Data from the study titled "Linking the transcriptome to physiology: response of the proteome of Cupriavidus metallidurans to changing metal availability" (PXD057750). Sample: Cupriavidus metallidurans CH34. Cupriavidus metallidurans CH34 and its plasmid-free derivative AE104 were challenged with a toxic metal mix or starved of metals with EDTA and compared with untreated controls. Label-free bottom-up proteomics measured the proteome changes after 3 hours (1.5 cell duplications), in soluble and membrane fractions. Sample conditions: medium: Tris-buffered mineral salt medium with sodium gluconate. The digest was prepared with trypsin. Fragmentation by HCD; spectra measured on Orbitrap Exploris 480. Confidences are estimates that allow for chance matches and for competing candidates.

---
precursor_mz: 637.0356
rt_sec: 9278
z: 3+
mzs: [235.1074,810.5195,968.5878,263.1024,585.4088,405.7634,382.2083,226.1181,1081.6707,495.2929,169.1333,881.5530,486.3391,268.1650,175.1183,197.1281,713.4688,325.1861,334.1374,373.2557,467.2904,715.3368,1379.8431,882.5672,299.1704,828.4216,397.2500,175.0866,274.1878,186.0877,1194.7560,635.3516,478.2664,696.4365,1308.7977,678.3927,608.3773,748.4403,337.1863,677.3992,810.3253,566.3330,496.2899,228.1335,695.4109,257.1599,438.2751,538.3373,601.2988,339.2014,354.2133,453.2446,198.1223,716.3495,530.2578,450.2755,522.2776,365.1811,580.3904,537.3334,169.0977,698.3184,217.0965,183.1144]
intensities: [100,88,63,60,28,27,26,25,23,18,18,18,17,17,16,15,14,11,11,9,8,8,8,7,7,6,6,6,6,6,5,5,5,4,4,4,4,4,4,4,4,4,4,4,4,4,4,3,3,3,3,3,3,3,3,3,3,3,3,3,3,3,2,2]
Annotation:
m/z 175.1183: y1
m/z 274.1878: y2
m/z 373.2557: y3
m/z 486.3391: y4
m/z 585.4088: y5
m/z 713.4688: y6
m/z 810.5195: y7
m/z 405.7634: y7 2+
m/z 881.5530: y8
m/z 968.5878: y9
m/z 1081.6707: y10
m/z 1194.7560: y11
m/z 1308.7977: y12
m/z 1379.8431: y13
m/z 263.1024: b2
m/z 334.1374: b3
m/z 530.2578: b5
m/z 601.2988: b6
m/z 715.3368: b7
m/z 828.4216: b8
m/z 257.1599: y2-NH3
m/z 696.4365: y6-NH3
m/z 397.2500: y7-NH3 2+
m/z 698.3184: b7-NH3
m/z 235.1074: a2
m/z 169.0977: int. AP
m/z 169.1333: int. PV-CO
m/z 186.0877: int. AN
m/z 197.1281: int. PV
m/z 198.1223: int. PQ-CO
m/z 226.1181: int. PQ
m/z 228.1335: int. NL
m/z 268.1650: int. APV
m/z 299.1704: int. ANL
m/z 325.1861: int. PQV
m/z 339.2014: int. APVA
m/z 382.2083: int. PVAN
m/z 495.2929: int. PVANL
m/z 608.3773: int. PVANLL
Peptide candidates:
1) DFAPVANLLSAPQVLVVR [firm]
Mods: none | Elemental formula: C88H145N23O24 | Bond coverage: 15 of 17 | Species: Cupriavidus metallidurans | Residues the ladder does not order: D1-F2, P4-V5